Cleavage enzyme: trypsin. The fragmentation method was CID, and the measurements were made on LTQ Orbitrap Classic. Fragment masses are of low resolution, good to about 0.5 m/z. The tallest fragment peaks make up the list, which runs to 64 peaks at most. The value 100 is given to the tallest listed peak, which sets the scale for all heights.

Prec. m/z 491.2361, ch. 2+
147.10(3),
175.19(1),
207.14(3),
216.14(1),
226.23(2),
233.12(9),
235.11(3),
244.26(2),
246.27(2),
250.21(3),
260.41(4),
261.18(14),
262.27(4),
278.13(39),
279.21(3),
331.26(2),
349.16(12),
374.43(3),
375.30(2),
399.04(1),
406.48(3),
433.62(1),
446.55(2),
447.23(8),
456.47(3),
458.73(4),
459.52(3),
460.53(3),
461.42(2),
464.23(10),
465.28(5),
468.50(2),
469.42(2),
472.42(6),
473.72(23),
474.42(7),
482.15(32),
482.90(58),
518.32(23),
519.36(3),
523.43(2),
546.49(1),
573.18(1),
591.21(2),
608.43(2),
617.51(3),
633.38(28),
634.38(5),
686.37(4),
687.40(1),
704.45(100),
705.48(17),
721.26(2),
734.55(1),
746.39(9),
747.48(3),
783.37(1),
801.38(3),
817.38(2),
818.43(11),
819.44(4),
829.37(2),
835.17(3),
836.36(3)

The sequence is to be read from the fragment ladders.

The precursor at m/z 491.2361 with charge 2+ has a neutral mass of 980.458 Da.

Series: y; read from: C-terminus; start: water plus a proton (19.018):
y1 147.10: +128.08 = K/Q
y2 261.18: +114.08 = N
y ion 518.32: +257.14 = a mass that would fit A + W, or E + K/Q, or R + T
y ion 633.38: +115.06 = D
y ion 704.45: +71.07 = A
y ion 818.43: +113.98 = N
MH+ - last y ion: 163.03 = Y

b ladder from the N-terminus, baseline proton = 1.007:
b2 278.13: +277.12 = a mass that would fit N + Y
b3 349.16: +71.03 = A
b4 464.23: +115.07 = D

Reading, N- to C-terminus: YNAD[257.14 Da]N(K/Q) (unresolved stretches are given as masses).

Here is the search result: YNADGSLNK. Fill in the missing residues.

- GSL: calculated 257.138, observed 257.14
Whole peptide: calculated 980.456 Da, measured 980.458.

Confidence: confident, 99%
Fragment matches: 147.10 [y1] | 250.21 [a2] | 261.18 [y2] | 278.13 [b2] | 349.16 [b3] | 447.23 [b4-NH3] | 464.23 [b4] | 482.15 [p-H2O++] | 518.32 [y5] | 519.36 [y5 13C] | 633.38 [y6] | 634.38 [y6 13C] | 686.37 [y7-H2O] | 704.45 [y7] | 705.48 [y7 13C] | 801.38 [y8-NH3] | 817.38 [b8-H2O] | 818.43 [y8] | 819.44 [y8 13C]